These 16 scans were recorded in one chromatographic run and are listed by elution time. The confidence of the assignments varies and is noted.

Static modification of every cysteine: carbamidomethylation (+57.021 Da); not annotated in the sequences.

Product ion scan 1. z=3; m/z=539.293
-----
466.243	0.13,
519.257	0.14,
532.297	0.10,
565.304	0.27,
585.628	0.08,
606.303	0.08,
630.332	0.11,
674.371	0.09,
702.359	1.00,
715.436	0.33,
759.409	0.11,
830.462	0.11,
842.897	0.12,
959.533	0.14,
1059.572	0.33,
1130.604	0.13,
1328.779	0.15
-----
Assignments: 715.436 (y6) | 830.462 (y7) | 1059.572 (y9) | 1130.604 (y10) | 630.332 (y11^2+) | 702.359 (y13^2+)
Peptide matches:
1. VLGSEATQDPTKLEK (prob. 90%)
Mods: none; Elemental formula: C69H118N18O26; Calculated mass: 1614.8465 Da; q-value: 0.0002; Measured neutral mass: 1614.857 Da; Stretches of unproven order: V1-L2, G3-S4, T7-Q8, P10-K15

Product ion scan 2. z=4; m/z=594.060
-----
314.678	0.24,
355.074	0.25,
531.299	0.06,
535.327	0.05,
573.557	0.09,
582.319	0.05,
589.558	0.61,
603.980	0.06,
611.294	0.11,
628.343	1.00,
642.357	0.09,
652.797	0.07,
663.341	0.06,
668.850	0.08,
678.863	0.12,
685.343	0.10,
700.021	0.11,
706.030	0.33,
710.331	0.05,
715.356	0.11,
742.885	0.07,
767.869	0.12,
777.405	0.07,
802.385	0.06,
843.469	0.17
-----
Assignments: 531.299 (y4) | 628.343 (y5) | 314.678 (y5^2+) | 843.469 (y7) | 535.327 (y9^2+) | 582.319 (y14^3+) | 706.030 (y17^3+) | 652.797 (b10^2+) | 611.294 (b5-H2O) | 589.558 (precursor-H2O^4+)
Peptide matches:
1. EKEIEM(+15.99)QREDLLSKPENIR (prob. 90%)
Mods: oxidation on M6; Elemental formula: C99H169N29O36S; Calculated mass: 2372.2006 Da; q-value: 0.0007; Measured neutral mass: 2372.211 Da; Stretches of unproven order: E1-K2, E3-E5, M6-D10, S13-K14, E16-R19

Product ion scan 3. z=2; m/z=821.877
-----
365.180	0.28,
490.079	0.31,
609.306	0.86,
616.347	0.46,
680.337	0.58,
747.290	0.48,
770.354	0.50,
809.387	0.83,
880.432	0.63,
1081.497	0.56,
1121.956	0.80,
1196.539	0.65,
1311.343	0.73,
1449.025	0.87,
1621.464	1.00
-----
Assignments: 609.306 (y5) | 680.337 (y6) | 809.387 (y7) | 880.432 (y8) | 1081.497 (y10) | 1196.539 (y11) | 616.347 (y6-CH4SO)
Peptide matches:
1. LSVM(+15.99)DSNAEASSM(+15.99)IR (prob. 90%)
Mods: oxidation on M4 and oxidation on M13; Elemental formula: C64H111N19O27S2; Calculated mass: 1641.7338 Da; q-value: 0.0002; Measured neutral mass: 1641.739 Da; Stretches of unproven order: L1-M4, S6-N7, S11-R15

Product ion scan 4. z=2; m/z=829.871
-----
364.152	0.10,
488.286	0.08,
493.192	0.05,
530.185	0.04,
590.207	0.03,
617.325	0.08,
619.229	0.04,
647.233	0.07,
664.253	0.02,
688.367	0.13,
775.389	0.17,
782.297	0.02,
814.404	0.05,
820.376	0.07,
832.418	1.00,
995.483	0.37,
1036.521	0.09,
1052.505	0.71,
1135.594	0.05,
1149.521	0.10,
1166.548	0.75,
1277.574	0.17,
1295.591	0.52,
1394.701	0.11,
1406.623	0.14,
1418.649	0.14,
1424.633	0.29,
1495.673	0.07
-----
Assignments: 488.286 (y4) | 617.325 (y5) | 688.367 (y6) | 832.418 (y8) | 995.483 (y9) | 1052.505 (y10) | 1166.548 (y11) | 1295.591 (y12) | 1424.633 (y13) | 1495.673 (y14) | 364.152 (b3) | 493.192 (b4) | 814.404 (y8-H2O) | 1149.521 (y11-NH3) | 1277.574 (y12-H2O) | 1406.623 (y13-H2O) | 590.207 (b5-NH3) | 647.233 (b6-NH3)
Peptide matches:
1. YAEENGYGSAEEAIR (prob. 99%)
Mods: none; Elemental formula: C70H103N19O28; Calculated mass: 1657.7220 Da; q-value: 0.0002; Measured neutral mass: 1657.727 Da; Stretches of unproven order: G8-S9, E12-R15

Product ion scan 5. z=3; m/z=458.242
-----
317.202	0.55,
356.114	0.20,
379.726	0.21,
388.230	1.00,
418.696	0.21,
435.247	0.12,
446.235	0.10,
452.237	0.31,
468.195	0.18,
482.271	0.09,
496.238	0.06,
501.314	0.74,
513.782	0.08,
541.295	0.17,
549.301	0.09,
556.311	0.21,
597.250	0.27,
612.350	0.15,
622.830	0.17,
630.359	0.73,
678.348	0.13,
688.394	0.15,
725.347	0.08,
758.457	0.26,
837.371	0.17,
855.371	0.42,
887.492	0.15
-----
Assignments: 388.230 (y4) | 501.314 (y5) | 630.359 (y6) | 758.457 (y7) | 379.726 (y7^2+) | 887.492 (y8) | 622.830 (y11^2+) | 612.350 (y6-H2O) | 435.247 (y8-H2O^2+) | 556.311 (y10-H2O^2+) | 356.114 (b3-NH3) | 597.250 (b5-H2O) | 725.347 (b6-H2O) | 855.371 (b7-NH3) | 452.237 (precursor-H2O^3+)
Peptide matches:
1. QDELEKELAAAR (prob. 99%)
Mods: none; Elemental formula: C57H97N17O22; Calculated mass: 1371.6994 Da; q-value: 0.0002; Measured neutral mass: 1371.704 Da; Stretches of unproven order: D2-L4, A9-R12

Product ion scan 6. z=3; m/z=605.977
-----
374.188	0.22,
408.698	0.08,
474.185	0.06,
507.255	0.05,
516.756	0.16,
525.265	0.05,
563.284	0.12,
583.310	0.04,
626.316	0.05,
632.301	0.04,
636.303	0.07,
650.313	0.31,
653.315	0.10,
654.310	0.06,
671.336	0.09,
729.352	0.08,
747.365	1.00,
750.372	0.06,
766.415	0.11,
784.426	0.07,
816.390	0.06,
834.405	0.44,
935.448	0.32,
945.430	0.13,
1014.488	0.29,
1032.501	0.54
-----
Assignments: 563.284 (y5) | 650.313 (y6) | 747.365 (y7) | 374.188 (y7^2+) | 834.405 (y8) | 935.448 (y9) | 1032.501 (y10) | 516.756 (y10^2+) | 525.265 (y16^3+) | 671.336 (b7) | 784.426 (b8) | 632.301 (y6-H2O) | 729.352 (y7-H2O) | 816.390 (y8-H2O) | 408.698 (y8-H2O^2+) | 1014.488 (y10-H2O) | 654.310 (b7-NH3) | 766.415 (b8-H2O) | 474.185 (int. PSSSD)
Peptide matches:
1. LETNGVGLPTSPSSSDVR (prob. 90%)
Mods: none; Elemental formula: C75H126N22O30; Calculated mass: 1814.9010 Da; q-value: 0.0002; Measured neutral mass: 1814.909 Da; Stretches of unproven order: L1-E2, T3-G7, S14-R18

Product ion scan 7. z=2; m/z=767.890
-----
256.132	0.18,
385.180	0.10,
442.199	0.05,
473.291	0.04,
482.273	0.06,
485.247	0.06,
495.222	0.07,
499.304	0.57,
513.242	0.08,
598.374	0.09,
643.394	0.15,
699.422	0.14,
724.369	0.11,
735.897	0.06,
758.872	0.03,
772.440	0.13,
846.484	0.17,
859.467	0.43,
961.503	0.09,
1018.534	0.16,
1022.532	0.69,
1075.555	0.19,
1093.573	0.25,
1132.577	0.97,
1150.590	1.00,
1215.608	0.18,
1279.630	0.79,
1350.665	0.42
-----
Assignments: 499.304 (y4) | 598.374 (y5) | 699.422 (y6) | 846.484 (y7) | 961.503 (y8) | 1018.534 (y9) | 1075.555 (y10) | 1132.577 (y11) | 1279.630 (y12) | 482.273 (y4-NH3) | 1215.608 (y12-CH4SO) | 758.872 (precursor-H2O^2+)
Peptide matches:
1. AAIM(+15.99)GGGDFTVPVQR (prob. 99%)
Mods: oxidation on M4; Elemental formula: C66H107N19O21S; Calculated mass: 1533.7610 Da; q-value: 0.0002; Measured neutral mass: 1533.765 Da; Stretches of unproven order: A1-I3, P12-R15

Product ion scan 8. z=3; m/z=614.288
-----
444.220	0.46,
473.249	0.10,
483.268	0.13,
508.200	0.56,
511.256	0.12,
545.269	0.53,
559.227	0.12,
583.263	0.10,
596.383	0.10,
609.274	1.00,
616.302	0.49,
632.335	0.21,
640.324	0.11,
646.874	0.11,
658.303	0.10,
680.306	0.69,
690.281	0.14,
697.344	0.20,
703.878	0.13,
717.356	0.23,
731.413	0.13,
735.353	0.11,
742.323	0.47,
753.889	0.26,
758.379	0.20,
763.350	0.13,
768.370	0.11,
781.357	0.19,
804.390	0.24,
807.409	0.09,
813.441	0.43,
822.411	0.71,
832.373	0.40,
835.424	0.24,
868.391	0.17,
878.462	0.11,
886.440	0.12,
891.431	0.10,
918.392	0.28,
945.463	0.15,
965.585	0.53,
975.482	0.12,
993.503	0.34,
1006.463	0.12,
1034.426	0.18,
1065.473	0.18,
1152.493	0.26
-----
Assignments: 609.274 (y5) | 680.306 (y6) | 781.357 (y7) | 868.391 (y8) | 511.256 (b4) | 886.440 (b7) | 444.220 (y4-CH4SO) | 545.269 (y5-CH4SO) | 717.356 (y7-CH4SO) | 763.350 (y7-H2O) | 804.390 (y8-CH4SO) | 583.263 (y11-H2O^2+) | 640.324 (b5-H2O)
Peptide matches:
1. FLYSFLDSSTATGM(+15.99)ER (prob. 90%)
Mods: oxidation on M14; Elemental formula: C81H121N19O28S; Calculated mass: 1839.8349 Da; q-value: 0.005; Measured neutral mass: 1839.842 Da; Stretches of unproven order: F1-S4, F5-D7, T12-R16

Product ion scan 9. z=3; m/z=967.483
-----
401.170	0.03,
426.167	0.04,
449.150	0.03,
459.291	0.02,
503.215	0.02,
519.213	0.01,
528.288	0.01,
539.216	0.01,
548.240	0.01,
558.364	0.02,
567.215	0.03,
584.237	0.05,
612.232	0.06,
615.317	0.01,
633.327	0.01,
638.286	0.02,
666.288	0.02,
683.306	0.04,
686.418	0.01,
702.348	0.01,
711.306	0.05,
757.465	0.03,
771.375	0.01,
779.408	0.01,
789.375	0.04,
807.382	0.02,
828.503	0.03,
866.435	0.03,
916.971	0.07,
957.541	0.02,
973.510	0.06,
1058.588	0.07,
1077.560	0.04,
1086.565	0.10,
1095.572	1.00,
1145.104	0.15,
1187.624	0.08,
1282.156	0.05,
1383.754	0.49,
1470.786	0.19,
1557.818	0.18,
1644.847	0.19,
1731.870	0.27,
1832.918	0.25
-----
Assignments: 459.291 (y4) | 558.364 (y5) | 686.418 (y6) | 757.465 (y7) | 828.503 (y8) | 957.541 (y9) | 1058.588 (y10) | 1187.624 (y11) | 1383.754 (y13) | 1470.786 (y14) | 1557.818 (y15) | 779.408 (y15^2+) | 1644.847 (y16) | 1731.870 (y17) | 866.435 (y17^2+) | 1832.918 (y18) | 916.971 (y18^2+) | 973.510 (y19^2+) | 1095.572 (y21^2+) | 1145.104 (y22^2+) | 612.232 (b5) | 711.306 (b6) | 1086.565 (y21-H2O^2+) | 584.237 (a5) | 683.306 (a6) | 426.167 (int. DFY) | 633.327 (int. PFLTSS)
Peptide matches:
1. GEDFYVPFLTSSSSPVETEAAQVSKPK (prob. 99%)
Mods: none; Elemental formula: C130H198N30O45; Calculated mass: 2899.4127 Da; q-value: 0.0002; Measured neutral mass: 2899.427 Da; Stretches of unproven order: G1-Y5, P7-F8, P15-V16, S24-K27

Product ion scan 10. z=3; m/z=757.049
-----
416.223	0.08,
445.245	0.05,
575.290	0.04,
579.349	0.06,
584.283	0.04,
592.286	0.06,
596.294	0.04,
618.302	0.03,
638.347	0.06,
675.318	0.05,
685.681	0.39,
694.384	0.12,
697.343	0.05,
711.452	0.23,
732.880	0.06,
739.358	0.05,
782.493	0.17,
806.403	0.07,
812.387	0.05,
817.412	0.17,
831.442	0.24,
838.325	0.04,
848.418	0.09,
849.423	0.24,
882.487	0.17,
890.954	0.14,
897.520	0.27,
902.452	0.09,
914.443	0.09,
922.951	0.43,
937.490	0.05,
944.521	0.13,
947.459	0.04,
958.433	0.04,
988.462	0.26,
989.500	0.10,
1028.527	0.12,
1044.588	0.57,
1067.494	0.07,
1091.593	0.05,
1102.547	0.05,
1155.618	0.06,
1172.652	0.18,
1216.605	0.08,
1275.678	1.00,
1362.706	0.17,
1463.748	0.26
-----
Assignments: 579.349 (y5) | 694.384 (y6) | 831.442 (y7) | 416.223 (y7^2+) | 944.521 (y8) | 1091.593 (y9) | 1275.678 (y11) | 638.347 (y11^2+) | 1362.706 (y12) | 1463.748 (y13) | 849.423 (y15^2+) | 922.951 (y16^2+) | 685.681 (y18^3+) | 817.412 (y15-CH4SO^2+) | 890.954 (y16-CH4SO^2+) | 914.443 (y16-NH3^2+) | 445.245 (int. PIFS) | 592.286 (int. PIFSM(+15.99))
Peptide matches:
1. DVPIFSM(+15.99)TSPSFLHDFAITK (prob. 99%)
Mods: oxidation on M7; Elemental formula: C105H157N23O31S; Calculated mass: 2268.1137 Da; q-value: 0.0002; Measured neutral mass: 2268.125 Da; Stretches of unproven order: D1-V2, P3-I4, S6-M7, P10-S11, F16-K20

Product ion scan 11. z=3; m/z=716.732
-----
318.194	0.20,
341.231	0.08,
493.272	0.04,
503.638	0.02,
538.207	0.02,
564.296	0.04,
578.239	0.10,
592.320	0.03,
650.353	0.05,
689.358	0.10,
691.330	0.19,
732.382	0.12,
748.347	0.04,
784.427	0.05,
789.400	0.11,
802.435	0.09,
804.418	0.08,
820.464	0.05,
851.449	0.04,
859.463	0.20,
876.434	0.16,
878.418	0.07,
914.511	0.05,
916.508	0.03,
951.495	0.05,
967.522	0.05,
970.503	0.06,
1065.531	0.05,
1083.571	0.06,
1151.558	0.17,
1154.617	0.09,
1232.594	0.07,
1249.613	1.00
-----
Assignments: 578.239 (y5) | 691.330 (y6) | 804.418 (y7) | 951.495 (y8) | 1065.531 (y9) | 1249.613 (y11) | 689.358 (y12^2+) | 859.463 (y15^2+) | 1232.594 (y11-NH3)
Peptide matches:
1. GFLILNLKPSNFLLSDNDK (prob. 90%)
Mods: none; Elemental formula: C99H158N24O29; Calculated mass: 2147.1627 Da; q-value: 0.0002; Measured neutral mass: 2147.174 Da; Stretches of unproven order: G1-I4, L5-L7, P9-S10, S15-K19

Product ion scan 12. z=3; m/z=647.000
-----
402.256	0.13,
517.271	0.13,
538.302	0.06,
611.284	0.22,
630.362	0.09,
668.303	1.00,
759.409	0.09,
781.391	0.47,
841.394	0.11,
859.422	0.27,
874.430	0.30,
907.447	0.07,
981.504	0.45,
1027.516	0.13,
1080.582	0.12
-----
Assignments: 611.284 (y5) | 668.303 (y6) | 781.391 (y7) | 981.504 (y9) | 1080.582 (y10) | 859.422 (b8) | 1027.516 (b10-H2O)
Peptide matches:
1. SQTITDNVVSILGSFDSR (prob. 90%)
Mods: none; Elemental formula: C82H135N23O31; Calculated mass: 1937.9694 Da; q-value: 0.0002; Measured neutral mass: 1937.978 Da; Stretches of unproven order: S1-V8, S10-I11, S14-R18

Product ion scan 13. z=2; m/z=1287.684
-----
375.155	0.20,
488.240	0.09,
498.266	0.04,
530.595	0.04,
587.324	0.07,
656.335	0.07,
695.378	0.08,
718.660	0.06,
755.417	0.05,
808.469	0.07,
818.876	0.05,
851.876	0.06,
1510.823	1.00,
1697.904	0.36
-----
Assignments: 695.378 (y6) | 808.469 (y7) | 1510.823 (y13)
Peptide matches:
1. YQPNYIVSVPLVYETLYSGIQK (prob. 60%)
Measured neutral mass: 2573.353 Da

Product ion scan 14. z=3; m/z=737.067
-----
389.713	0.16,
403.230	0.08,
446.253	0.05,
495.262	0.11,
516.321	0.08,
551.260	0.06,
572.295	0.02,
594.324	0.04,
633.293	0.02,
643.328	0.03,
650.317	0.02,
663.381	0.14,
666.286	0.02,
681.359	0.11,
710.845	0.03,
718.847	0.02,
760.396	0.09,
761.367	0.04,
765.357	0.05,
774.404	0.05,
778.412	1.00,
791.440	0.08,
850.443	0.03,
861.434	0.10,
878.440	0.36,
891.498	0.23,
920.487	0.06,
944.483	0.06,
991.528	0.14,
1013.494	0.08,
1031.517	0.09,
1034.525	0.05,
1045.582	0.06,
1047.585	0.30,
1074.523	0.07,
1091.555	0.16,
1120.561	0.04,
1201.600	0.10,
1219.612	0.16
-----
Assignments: 495.262 (y4) | 594.324 (y5) | 681.359 (y6) | 778.412 (y7) | 389.713 (y7^2+) | 891.498 (y8) | 446.253 (y8^2+) | 1047.585 (y10) | 861.434 (b8) | 1219.612 (b12) | 760.396 (y7-H2O) | 944.483 (b9-H2O) | 1031.517 (b10-H2O) | 1201.600 (b12-H2O)
Peptide matches:
1. AFSLLEEATSLGVLPSVSFNK (prob. 90%)
Mods: none; Elemental formula: C101H161N23O32; Calculated mass: 2208.1678 Da; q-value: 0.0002; Measured neutral mass: 2208.179 Da; Stretches of unproven order: A1-A8, T9-L11, S18-K21

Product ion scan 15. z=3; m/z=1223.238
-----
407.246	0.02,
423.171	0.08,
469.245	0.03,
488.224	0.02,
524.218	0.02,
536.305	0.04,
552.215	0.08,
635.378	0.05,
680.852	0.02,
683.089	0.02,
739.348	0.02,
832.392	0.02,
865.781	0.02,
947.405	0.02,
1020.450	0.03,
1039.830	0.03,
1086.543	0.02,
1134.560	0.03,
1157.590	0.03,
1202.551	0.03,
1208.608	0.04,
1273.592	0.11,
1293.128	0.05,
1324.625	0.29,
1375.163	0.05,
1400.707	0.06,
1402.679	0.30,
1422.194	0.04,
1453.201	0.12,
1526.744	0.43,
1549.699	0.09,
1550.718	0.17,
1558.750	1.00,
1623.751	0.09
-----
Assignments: 536.305 (y4) | 635.378 (y5) | 1157.590 (y9) | 1324.625 (y23^2+) | 1402.679 (y25^2+) | 1453.201 (y26^2+) | 1558.750 (y28^2+) | 423.171 (b3) | 552.215 (b4) | 1020.450 (b9) | 1526.744 (y28-CH4SO^2+) | 524.218 (a4) | 469.245 (int. PNTGV)
Peptide matches:
1. FQM(+15.99)EPNTGVTFDDVAGVDEAKQDFM(+15.99)EVVEFLK (prob. 90%)
Mods: oxidation on M3 and oxidation on M25; Elemental formula: C162H243N37O56S2; Calculated mass: 3666.6746 Da; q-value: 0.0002; Measured neutral mass: 3666.692 Da; Stretches of unproven order: F1-M3, P5-N6, G8-V9, T10-D23, F24-V27, E29-K32

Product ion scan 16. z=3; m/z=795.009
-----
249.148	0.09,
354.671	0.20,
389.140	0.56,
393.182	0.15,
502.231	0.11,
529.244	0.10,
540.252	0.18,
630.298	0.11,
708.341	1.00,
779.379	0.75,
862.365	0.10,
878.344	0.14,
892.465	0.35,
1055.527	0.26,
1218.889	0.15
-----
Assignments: 393.182 (y3) | 540.252 (y4) | 708.341 (y6) | 354.671 (y6^2+) | 779.379 (y7) | 892.465 (y8) | 1055.527 (y9) | 502.231 (b4) | 878.344 (b7)
Peptide matches:
1. (-17.03)-QYNLDNM(+15.99)MDGFYIAPAFMDK (prob. 80%)
2. (-17.03)-QYNLDNMM(+15.99)DGFYIAPAFMDK (prob. 15%)
Same sequence; the site is what is uncertain.
Measured neutral mass: 2382.005 Da

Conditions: Sample: Arabidopsis thaliana. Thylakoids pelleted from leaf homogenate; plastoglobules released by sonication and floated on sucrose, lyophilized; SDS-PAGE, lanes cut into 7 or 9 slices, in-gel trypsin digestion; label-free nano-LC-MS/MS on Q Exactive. Proteolysis was carried out with trypsin. The experiment used Q Exactive as its mass spectrometer.